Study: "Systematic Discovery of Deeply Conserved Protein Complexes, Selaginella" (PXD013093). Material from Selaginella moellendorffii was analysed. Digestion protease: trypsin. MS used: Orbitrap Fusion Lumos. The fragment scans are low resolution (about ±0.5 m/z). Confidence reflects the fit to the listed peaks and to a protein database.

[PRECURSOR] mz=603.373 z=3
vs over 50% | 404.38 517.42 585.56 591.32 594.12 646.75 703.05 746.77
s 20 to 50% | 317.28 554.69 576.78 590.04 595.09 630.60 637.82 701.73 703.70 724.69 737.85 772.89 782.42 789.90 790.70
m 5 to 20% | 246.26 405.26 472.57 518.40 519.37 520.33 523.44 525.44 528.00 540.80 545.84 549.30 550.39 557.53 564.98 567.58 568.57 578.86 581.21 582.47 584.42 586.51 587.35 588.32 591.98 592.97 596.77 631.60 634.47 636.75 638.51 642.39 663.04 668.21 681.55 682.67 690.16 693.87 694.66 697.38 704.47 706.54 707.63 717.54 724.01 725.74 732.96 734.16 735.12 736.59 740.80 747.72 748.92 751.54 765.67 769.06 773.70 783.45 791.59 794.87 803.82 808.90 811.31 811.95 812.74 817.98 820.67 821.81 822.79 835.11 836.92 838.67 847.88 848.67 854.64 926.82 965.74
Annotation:
y2 +AR: 246.26
y3 +A: 317.28
y4 +S: 404.38
y5 +L: 517.42
y6 +L: 630.60
y7 +A: 701.73
y14++: 663.04
b5: 585.56
b9: 965.74
b11++ +AA: 554.69
b12++ +A: 590.04
b13++ +L: 646.75
b14++ +L: 703.05
b15++ +S: 746.77
b16++ +A: 782.42
b17++ +A: 817.98
b5-H2O: 567.58
y4 isotope: 405.26
y5 isotope: 518.40
b5 isotope: 586.51
y6 isotope: 631.60
Proposed peptide: LKLETPIGIAAALLSAAR
Certainty: 0.99
Mods: none
Elemental formula: C82H146N22O23
Precursor neutral mass: 1807.097 Da
Order not fixed by the main ion series: L1-E4, P6-I9